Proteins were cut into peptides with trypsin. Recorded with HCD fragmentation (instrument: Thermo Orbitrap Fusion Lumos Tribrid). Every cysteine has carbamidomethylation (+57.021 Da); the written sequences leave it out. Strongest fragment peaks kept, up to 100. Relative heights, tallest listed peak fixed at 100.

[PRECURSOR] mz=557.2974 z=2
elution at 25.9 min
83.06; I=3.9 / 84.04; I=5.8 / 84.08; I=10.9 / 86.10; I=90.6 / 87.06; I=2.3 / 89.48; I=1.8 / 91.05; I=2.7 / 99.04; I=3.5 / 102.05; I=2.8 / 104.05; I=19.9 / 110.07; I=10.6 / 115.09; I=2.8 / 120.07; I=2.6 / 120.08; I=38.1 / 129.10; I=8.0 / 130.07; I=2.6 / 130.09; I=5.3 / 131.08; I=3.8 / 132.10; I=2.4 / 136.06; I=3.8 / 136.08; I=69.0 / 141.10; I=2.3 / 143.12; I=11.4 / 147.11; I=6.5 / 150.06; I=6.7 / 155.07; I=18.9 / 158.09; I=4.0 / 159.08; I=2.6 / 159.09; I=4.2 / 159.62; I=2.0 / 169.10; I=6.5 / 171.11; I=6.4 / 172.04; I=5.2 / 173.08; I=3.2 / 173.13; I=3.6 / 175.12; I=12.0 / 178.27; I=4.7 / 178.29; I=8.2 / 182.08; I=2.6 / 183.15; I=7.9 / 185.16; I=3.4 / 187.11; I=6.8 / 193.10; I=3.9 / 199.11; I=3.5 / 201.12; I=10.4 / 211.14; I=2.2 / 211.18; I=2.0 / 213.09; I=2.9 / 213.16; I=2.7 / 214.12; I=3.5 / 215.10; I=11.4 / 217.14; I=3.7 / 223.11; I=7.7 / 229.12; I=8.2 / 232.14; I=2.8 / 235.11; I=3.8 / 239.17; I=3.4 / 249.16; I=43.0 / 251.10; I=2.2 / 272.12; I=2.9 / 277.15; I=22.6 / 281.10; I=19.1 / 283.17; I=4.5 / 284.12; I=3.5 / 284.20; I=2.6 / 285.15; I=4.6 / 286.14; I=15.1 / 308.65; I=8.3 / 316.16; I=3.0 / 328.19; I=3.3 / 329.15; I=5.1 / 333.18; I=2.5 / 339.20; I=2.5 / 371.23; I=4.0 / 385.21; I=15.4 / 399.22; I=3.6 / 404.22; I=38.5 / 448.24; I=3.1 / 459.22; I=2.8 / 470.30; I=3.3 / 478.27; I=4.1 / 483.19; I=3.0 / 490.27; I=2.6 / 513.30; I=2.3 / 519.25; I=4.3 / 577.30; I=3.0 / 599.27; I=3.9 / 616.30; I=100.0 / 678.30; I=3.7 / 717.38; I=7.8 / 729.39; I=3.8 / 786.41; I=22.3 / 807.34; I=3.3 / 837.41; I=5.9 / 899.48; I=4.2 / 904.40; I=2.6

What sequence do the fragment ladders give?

For the precursor at m/z 557.2974 in charge state 2+, the neutral mass is 1112.580 Da.

Series: y; read from: C-terminus; start: water plus a proton (19.018):
y1 175.12: +156.10 = R
y2 232.14: +57.02 = G
y3 333.18: +101.04 = T
y4 404.22: +71.04 = A
y5 519.25: +115.03 = D
y6 616.30: +97.05 = P
y7 729.39: +113.09 = L/I
y8 786.41: +57.02 = G
y9 899.48: +113.07 = L/I
Subtract the last y ion from the whole peptide (MH+): 214.11 = a gap that could be D + V

The b ions, taken from the N-terminus, build up from a proton (1.007):
b2 215.10: +214.09 = a gap that could be D + V
b3 328.19: +113.09 = L/I
b4 385.21: +57.02 = G

What the steps support is [214.09 Da]LGLPDATGR; they leave the rest open. Mass does not tell L from I, so L stands for either.

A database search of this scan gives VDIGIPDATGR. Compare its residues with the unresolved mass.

214.09 Da is VD, whose residues add up to 214.095.
The peptide's calculated mass is 1112.583 Da.

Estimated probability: 99%
Peak annotations: {"616.30": "y6", "86.10": "Imm-L/I", "404.22": "y4", "786.41": "y8", "385.21": "b4", "286.14": "internal-DIG", "175.12": "y1", "215.10": "b2", "308.65": "y6 2+", "187.11": "a2", "519.25": "y5", "899.48": "y9", "158.09": "y1-NH3", "599.27": "y6-NH3", "729.39": "y7", "399.22": "internal-DIGI", "284.12": "internal-PDA", "328.19": "b3", "316.16": "y3-NH3", "232.14": "y2", "284.20": "internal-IGI", "333.18": "y3"}